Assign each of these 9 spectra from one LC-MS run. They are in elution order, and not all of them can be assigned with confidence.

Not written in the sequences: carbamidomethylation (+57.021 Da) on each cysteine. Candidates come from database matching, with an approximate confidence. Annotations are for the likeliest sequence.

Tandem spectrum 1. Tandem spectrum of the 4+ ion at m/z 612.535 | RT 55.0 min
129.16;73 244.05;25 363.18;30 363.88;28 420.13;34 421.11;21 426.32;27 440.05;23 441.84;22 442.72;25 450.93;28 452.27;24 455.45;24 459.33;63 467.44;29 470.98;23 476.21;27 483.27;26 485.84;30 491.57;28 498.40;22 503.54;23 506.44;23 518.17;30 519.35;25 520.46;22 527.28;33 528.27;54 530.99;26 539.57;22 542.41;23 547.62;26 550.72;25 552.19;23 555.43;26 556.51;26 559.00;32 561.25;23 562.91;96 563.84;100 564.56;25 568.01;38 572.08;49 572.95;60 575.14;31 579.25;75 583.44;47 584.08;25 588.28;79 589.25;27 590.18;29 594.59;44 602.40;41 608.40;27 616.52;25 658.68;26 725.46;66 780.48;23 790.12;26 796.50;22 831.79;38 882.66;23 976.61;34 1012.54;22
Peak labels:
459.33 y4
725.46 y6 +HE
1012.54 y9 +SSL
790.12 y14++
527.28 y14+++
882.66 y16++ +NA
976.61 y18++ +ST
583.44 b5
575.14 b16+++
780.48 b7-H2O
450.93 b9-H3PO4++
796.50 b15-H2O++
542.41 y10++ or b16-H3PO4+++
608.40 prec-H2O++++
Interpretation: KT[Phospho]SVSTNAENDHASSLHEGNLR (confidence 0.30); KTS[Phospho]VSTNAENDHASSLHEGNLR (confidence 0.30); KTSVST[Phospho]NAENDHASSLHEGNLR (confidence 0.20); KTSVS[Phospho]TNAENDHASSLHEGNLR (confidence 0.15)
The doubt is over which residue is modified.
Measured neutral mass: 2446.111 Da

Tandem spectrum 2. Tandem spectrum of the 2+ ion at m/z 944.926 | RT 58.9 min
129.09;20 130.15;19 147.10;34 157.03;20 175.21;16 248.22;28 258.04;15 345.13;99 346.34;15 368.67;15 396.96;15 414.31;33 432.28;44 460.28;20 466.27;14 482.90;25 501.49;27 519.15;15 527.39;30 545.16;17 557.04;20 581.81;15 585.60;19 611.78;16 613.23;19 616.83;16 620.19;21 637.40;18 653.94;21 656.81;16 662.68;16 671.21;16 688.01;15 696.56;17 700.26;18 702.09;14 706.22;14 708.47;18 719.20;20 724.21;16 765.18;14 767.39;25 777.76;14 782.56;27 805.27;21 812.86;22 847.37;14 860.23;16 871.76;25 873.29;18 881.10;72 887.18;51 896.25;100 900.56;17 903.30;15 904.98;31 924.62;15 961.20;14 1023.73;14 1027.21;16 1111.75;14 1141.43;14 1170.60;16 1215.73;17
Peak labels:
147.10 y1 +K
248.22 y2 +T
345.13 y3 +P
432.28 y4 +S
519.15 y5 +S
719.20 y7 +SL
1170.60 b10
414.31 b4-H3PO4
527.39 b5-H3PO4
129.09 a1 or y1-H2O
896.25 prec-H3PO4++
Interpretation: RSST[Phospho]INNDSDSLSSPTK (confidence 0.30); RSSTINNDS[Phospho]DSLSSPTK (confidence 0.25); RSS[Phospho]TINNDSDSLSSPTK (confidence 0.25); RS[Phospho]STINNDSDSLSSPTK (confidence 0.15)
The doubt is over which residue is modified.
Measured neutral mass: 1887.837 Da

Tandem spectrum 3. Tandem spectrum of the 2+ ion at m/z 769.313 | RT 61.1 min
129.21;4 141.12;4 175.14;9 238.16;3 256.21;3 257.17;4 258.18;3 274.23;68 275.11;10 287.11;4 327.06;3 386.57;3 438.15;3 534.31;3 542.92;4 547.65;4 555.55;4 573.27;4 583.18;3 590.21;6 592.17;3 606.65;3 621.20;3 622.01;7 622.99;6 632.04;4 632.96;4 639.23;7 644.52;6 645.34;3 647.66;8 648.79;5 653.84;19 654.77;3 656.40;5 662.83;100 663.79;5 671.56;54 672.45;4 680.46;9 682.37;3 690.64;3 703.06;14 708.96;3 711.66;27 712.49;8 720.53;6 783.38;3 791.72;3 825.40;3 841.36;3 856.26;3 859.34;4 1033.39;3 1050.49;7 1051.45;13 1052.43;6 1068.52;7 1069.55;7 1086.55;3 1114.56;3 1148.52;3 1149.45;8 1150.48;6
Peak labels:
175.14 y1 +R
274.23 y2 +V
590.21 y5 +SND
1149.45 b9
256.21 y2-H2O
257.17 y2-NH3
573.27 y5-NH3
327.06 b3-H3PO4
1051.45 b9-H3PO4
1052.43 b9-H3PO4 isotope
1150.48 b9 isotope
Interpretation: QES[Phospho]RSS[Phospho]LSNDVR (confidence 0.65); QES[Phospho]RS[Phospho]SLSNDVR (confidence 0.25); QESRS[Phospho]S[Phospho]LSNDVR (confidence 0.05)
The doubt is over which residue is modified.
Measured neutral mass: 1536.611 Da

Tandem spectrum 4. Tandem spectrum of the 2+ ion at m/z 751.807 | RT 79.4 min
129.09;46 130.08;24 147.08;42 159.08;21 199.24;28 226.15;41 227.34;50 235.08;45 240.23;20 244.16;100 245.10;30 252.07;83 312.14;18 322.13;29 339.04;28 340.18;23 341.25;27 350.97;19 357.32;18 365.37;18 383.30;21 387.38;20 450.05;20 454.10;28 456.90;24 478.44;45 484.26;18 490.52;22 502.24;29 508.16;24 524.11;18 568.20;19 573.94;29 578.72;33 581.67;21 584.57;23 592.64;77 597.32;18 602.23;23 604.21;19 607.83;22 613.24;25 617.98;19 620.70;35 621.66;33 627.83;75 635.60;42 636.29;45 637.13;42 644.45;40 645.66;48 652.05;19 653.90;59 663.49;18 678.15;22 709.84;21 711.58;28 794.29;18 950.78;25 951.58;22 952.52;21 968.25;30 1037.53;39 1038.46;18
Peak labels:
147.08 y1 +K
244.16 y2 +P
357.32 y3 +L
252.07 b2 +NH
339.04 b3 +S
454.10 b4 +D
129.09 y1-H2O
226.15 y2-H2O
235.08 b2-NH3
322.13 b3-NH3
636.29 b6-H2O
794.29 b8-H3PO4
524.11 b5-NH3 or y4
Interpretation: NHSDSIS[Phospho]ASS[Phospho]LPK (confidence 0.50); NHSDSIS[Phospho]AS[Phospho]SLPK (confidence 0.40); something else (confidence 0.10)
The doubt is over which residue is modified.
Measured neutral mass: 1501.599 Da

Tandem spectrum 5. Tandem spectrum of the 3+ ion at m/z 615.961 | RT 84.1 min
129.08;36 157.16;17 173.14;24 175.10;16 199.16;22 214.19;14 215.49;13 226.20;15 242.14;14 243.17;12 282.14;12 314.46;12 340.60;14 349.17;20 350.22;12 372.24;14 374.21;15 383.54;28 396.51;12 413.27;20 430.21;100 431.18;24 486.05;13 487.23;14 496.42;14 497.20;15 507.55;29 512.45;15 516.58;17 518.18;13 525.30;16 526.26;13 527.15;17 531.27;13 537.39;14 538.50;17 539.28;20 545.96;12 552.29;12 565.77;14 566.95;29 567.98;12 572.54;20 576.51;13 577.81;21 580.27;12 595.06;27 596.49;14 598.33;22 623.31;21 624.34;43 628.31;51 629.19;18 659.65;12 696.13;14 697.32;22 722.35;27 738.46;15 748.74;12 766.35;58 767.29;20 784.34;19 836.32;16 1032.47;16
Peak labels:
175.10 y1 +R
430.21 y4 +PAS
531.27 y5 +T
628.31 y6 +P
242.14 b2 +KL
623.31 b5 +S[Phospho]TI
722.35 b6 +V
697.32 y7-H3PO4
525.30 b5-H3PO4
624.34 b6-H3PO4
738.46 b7-H3PO4
214.19 a2
836.32 b7 or b15++
431.18 y4 isotope
629.19 y6 isotope
Interpretation: KLS[Phospho]TIVNQSS[Phospho]PTPASR (confidence 0.65); KLST[Phospho]IVNQSS[Phospho]PTPASR (confidence 0.30)
The doubt is over which residue is modified.
Measured neutral mass: 1844.861 Da

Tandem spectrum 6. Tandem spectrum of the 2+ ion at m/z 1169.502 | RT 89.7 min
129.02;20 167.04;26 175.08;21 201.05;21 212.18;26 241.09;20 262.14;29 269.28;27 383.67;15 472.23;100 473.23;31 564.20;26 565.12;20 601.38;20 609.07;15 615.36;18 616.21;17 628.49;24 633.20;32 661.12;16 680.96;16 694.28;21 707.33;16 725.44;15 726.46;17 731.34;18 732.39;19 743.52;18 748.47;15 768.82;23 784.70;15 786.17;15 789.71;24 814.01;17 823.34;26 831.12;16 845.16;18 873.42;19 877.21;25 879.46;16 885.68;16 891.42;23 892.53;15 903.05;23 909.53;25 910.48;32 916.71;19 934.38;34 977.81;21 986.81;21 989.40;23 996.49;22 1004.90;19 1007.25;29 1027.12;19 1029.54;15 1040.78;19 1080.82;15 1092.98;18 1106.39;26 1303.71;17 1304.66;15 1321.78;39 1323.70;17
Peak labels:
175.08 y1 +R
262.14 y2 +S
472.23 y4 +PI
726.46 y6 +SS[Phospho]
823.34 y7 +P
910.48 y8 +S
1007.25 y9 +P
269.28 b2 +TS[Phospho]
725.44 y7-H3PO4
909.53 y9-H3PO4
989.40 y9-H2O
996.49 y10-H3PO4
1321.78 y13-H3PO4
934.38 y18-H2O++
633.20 b6-H2O
707.33 b8-H3PO4
241.09 a2
891.42 a9
473.23 y4 isotope
Interpretation: TS[Phospho]PSPTGPNPNNSPSPSS[Phospho]PISR (confidence 0.35); TSPS[Phospho]PTGPNPNNSPSPSS[Phospho]PISR (confidence 0.25); TS[Phospho]PSPTGPNPNNSPS[Phospho]PSSPISR (confidence 0.05); TSPSPT[Phospho]GPNPNNSPSPSS[Phospho]PISR (confidence 0.05); something else (confidence 0.30)
The doubt is over which residue is modified.
Measured neutral mass: 2336.989 Da

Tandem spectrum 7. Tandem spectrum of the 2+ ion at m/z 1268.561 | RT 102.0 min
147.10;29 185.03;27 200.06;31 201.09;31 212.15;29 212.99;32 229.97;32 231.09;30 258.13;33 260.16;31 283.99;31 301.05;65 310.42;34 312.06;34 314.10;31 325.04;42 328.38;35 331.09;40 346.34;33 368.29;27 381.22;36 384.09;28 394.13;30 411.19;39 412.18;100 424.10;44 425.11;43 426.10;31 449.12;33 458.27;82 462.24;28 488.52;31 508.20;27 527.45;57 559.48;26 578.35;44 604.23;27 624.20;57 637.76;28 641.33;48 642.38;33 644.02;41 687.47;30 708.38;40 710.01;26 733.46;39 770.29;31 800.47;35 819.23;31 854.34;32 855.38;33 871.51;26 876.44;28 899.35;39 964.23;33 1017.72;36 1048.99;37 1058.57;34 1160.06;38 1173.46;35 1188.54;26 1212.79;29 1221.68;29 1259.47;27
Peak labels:
147.10 y1 +K
260.16 y2 +I
458.27 y4 +PT
229.97 b2 +QT
301.05 b3 +A
527.45 y5-H3PO4
641.33 y6-H3PO4
770.29 y7-H3PO4
899.35 y8-H3PO4
212.15 b2-H2O
411.19 b4-H2O
412.18 b4-NH3
854.34 b8-H2O
855.38 b8-NH3
Interpretation: QTAQLSNEFCSSSVEENS[Phospho]PTIK (confidence 0.85); something else (confidence 0.15)
Measured neutral mass: 2535.107 Da
Order not shown by the fragments: Q1-T2, Q4-S18, P19-T20

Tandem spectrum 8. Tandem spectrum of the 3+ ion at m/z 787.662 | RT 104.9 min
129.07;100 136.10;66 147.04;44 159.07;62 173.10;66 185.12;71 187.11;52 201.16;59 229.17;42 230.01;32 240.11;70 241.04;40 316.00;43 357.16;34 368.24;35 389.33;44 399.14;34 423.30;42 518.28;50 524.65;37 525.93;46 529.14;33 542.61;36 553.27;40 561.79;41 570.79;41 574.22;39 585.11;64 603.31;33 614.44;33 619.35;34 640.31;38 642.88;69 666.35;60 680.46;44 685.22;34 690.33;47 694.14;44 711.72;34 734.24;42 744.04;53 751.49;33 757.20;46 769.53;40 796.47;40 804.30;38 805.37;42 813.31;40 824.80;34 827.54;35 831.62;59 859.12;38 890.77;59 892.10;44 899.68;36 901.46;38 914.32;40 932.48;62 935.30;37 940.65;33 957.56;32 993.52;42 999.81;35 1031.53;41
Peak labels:
147.04 y1 +K
389.33 y3 +EL
518.28 y4 +E
619.35 y5 +T
734.24 y6 +D
901.46 y7 +S[Phospho]
187.11 b2 +DA
316.00 b3 +E
603.31 b6 +TAD
666.35 b13++
1031.53 y9-H3PO4
159.07 a2
Interpretation: DAETADIGDQSEVES[Phospho]DTEELK (confidence 0.95)
Measured neutral mass: 2359.964 Da
Order not shown by the fragments: D1-A2, T4-D6, I7-V13, E19-L20

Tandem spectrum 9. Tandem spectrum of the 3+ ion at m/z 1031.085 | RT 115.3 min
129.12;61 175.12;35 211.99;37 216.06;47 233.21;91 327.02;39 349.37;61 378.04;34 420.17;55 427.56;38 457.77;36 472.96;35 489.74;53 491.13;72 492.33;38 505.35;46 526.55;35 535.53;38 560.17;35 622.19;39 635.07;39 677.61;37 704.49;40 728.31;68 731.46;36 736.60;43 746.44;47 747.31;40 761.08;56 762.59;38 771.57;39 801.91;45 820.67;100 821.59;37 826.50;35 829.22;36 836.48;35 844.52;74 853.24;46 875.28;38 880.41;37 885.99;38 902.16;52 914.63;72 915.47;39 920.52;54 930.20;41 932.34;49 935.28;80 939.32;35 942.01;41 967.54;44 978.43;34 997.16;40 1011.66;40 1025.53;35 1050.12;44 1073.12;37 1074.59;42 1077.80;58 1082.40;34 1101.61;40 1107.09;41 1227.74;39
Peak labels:
349.37 y3 +SDK
420.17 y4 +A
491.13 y5 +A
935.28 y9
1082.40 y10 +F
932.34 b16++
761.08 b14-H3PO4++
233.21 a2
Interpretation: FIEAT[Phospho]KESDEDSDADEFFDAEEAASDK (confidence 0.45); FIEATKES[Phospho]DEDSDADEFFDAEEAASDK (confidence 0.35); FIEATKESDEDS[Phospho]DADEFFDAEEAASDK (confidence 0.05)
The doubt is over which residue is modified.
Measured neutral mass: 3090.233 Da

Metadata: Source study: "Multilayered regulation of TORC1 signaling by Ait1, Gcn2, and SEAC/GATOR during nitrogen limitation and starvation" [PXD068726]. This sample is of Saccharomyces cerevisiae origin. Proteins reduced/alkylated (TCEP, iodoacetamide), digested with LysC then trypsin, C18 desalted, phosphopeptides enriched with Ti(IV)-IMAC (flow-through kept for total protein); label-free LC-MS/MS on Orbitrap Fusion Lumos. Cleavage enzyme: trypsin. Measurements were performed with Orbitrap Fusion Lumos as the instrument. MS2 resolution: low (0.5 m/z tolerance).